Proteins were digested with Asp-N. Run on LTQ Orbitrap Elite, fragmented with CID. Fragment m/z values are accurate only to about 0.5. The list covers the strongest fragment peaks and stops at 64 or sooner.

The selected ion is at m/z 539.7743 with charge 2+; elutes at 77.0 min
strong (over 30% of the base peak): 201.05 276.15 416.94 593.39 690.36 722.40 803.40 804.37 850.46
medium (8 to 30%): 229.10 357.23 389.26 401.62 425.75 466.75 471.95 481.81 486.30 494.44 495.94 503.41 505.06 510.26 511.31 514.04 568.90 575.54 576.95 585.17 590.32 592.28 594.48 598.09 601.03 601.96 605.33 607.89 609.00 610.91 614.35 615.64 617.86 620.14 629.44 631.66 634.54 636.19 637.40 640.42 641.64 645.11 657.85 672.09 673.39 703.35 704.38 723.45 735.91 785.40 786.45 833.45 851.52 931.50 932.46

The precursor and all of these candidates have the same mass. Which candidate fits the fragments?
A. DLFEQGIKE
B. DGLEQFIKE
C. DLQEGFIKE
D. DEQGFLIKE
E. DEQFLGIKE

C: DLQEGFIKE. b and y ions that find a matching peak: 11 for A, 6 for B, 13 for C, 7 for D and 6 for E.

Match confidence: almost certain, 99%
Fragment annotation:
y2 276.15
y3 389.26
y5 593.39
y6 722.40
y7 850.46
y7²⁺ 425.75
b2 229.10
b3 357.23
b4 486.30
b6 690.36
b7 803.40
b8 931.50
y7-NH3 833.45
b7-H2O 785.40
a2 201.05
y5 iso1 594.48
y6 iso1 723.45
b7 iso1 804.37
y7 iso1 851.52
b8 iso1 932.46